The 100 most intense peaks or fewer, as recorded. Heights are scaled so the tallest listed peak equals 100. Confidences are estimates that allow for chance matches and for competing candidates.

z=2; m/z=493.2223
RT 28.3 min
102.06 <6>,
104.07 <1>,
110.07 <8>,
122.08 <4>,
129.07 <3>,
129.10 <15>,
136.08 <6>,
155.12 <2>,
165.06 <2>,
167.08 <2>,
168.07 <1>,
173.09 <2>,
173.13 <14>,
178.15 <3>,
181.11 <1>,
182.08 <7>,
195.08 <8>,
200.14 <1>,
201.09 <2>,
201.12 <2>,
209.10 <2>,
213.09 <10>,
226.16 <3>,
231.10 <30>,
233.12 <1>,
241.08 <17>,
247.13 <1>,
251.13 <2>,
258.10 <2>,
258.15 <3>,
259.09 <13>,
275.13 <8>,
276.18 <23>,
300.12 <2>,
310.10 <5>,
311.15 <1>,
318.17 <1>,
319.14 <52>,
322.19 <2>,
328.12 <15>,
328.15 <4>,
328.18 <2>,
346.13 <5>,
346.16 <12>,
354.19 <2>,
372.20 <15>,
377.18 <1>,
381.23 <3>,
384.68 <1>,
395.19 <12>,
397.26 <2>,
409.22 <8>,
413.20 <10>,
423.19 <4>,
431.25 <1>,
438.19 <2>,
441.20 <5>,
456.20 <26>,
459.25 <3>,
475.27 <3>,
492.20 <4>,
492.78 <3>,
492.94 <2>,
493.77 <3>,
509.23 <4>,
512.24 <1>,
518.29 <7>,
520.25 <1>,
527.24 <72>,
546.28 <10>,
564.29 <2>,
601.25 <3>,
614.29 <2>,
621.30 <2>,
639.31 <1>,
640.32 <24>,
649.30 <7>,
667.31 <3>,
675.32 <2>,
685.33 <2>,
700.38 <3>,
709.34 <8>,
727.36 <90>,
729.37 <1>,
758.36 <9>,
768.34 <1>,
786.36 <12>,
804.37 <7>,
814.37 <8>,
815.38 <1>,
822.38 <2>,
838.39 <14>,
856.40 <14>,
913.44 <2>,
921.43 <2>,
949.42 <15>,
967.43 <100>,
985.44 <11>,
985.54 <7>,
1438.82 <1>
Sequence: EESIAHHY - high
Modified residues: none
Precursor mass error: -0.1 ppm
Matched intensity: 59%
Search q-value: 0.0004
Order not shown by the fragments: none
Fragment matches: 727.36 y6+, 527.24 y4+, 319.14 y2+, 231.10 a2+, 456.20 y3+, 640.32 y5+, 241.08 b2-H2O+, 328.12 b3-H2O+, 838.39 y7-H2O+, 173.13 internal SI-CO, 856.40 y7+, 259.09 b2+, 346.16 internal AHH, 786.36 b7-H2O+, 985.44 parent+, 110.07 Imm-H, 709.34 y6-H2O+, 409.22 internal SIAH, 275.13 internal HH, 182.08 y1+, 804.37 b7+, 649.30 b6-H2O+, 136.08 Imm-Y, 102.06 a1+, 441.20 b4-H2O+, 346.13 b3+, 509.23 y4-H2O+, 459.25 internal IAHH, 667.31 b6+, 201.12 internal SI, 322.19 internal IAH, 209.10 internal AH, 438.19 y3-H2O+, 247.13 internal HH-CO, 512.24 b5-H2O+, 639.31 a6+, 181.11 internal AH-CO

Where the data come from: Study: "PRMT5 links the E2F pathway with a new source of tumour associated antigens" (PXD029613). The sample material stems from Homo sapiens. These peptides were analyzed without prior protease digestion. MS/MS acquired on Orbitrap Fusion Lumos.